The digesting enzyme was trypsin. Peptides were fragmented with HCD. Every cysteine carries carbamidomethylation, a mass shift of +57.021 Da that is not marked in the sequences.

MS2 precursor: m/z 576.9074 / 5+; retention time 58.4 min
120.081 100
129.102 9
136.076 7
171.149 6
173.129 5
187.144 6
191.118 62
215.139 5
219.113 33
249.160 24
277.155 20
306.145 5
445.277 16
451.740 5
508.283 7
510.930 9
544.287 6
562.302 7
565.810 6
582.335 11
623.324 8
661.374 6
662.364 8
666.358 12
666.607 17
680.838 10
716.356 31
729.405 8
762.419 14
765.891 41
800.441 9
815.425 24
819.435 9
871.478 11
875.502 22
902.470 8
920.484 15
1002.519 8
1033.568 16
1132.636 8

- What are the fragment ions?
  445.277 y5+ | 582.335 y6+ +H | 729.405 y7+ +F | 800.441 y8+ +A | 871.478 y9+ +A | 1002.519 y10+ +M | 565.810 y11++ +K | 623.324 y12++ +D | 680.838 y13++ +D | 716.356 y14++ +A | 765.891 y15++ +V | 510.930 y15+++ | 815.425 y16++ +V | 219.113 b2+ +FA | 306.145 b3+ +S | 662.364 b6+ +LSR | 129.102 y1-H2O+ | 191.118 a2+ | 187.144 int TL-CO | 215.139 int TL | 120.081 Imm-F

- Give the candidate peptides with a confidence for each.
    FASLSRFVETLVVADDKMAAFHGAGLK (0.99)